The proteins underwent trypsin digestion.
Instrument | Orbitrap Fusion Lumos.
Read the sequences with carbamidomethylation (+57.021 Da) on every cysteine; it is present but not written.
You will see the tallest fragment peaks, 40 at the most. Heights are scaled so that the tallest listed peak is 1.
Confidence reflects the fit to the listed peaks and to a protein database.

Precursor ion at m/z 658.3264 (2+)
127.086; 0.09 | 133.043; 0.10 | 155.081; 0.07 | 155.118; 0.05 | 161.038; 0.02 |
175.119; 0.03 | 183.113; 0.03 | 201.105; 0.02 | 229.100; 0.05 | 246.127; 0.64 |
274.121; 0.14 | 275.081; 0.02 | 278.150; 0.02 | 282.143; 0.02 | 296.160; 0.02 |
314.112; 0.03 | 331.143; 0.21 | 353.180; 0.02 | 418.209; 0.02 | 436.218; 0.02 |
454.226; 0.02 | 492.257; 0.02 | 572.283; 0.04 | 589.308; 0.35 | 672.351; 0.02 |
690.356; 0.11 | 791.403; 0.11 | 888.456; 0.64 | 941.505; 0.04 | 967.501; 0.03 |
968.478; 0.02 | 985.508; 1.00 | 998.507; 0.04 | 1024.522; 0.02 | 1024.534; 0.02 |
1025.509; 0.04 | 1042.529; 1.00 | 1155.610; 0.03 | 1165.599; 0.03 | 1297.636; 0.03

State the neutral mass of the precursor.
1314.638 Da, calculated as (m/z − 1.00728) × 2.

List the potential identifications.
CLGPPTTPGPYR
ID confidence: very high, 99%

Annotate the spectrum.
175.12 is y1 | 492.26 is y4 | 589.31 is y5 | 690.36 is y6 | 791.40 is y7 | 888.46 is y8 | 985.51 is y9 | 1042.53 is y10 | 1155.61 is y11 | 274.12 is b2 | 331.14 is b3 | 418.21 is y3-NH3 | 572.28 is y5-NH3 | 672.35 is y6-H2O | 436.22 is y8-NH3^2 | 967.50 is y9-H2O | 968.48 is y9-NH3 | 1024.52 is y10-H2O | 1025.51 is y10-NH3 | 133.04 is a1 | 246.13 is a2 | 127.09 is internal GP-CO | 155.08 is internal GP | 278.15 is internal PPT-H2O | 296.16 is internal PPT | 353.18 is internal GPPT | 454.23 is internal PTTPG

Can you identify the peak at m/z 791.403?
It is y7 at m/z 791.403: the last 7 residues (TTPGPYR), charge 1+.

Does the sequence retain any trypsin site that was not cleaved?
None present.

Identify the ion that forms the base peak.
The identity of the m/z 1042.529 peak is y10: the last 10 residues (GPPTTPGPYR), charge 1+.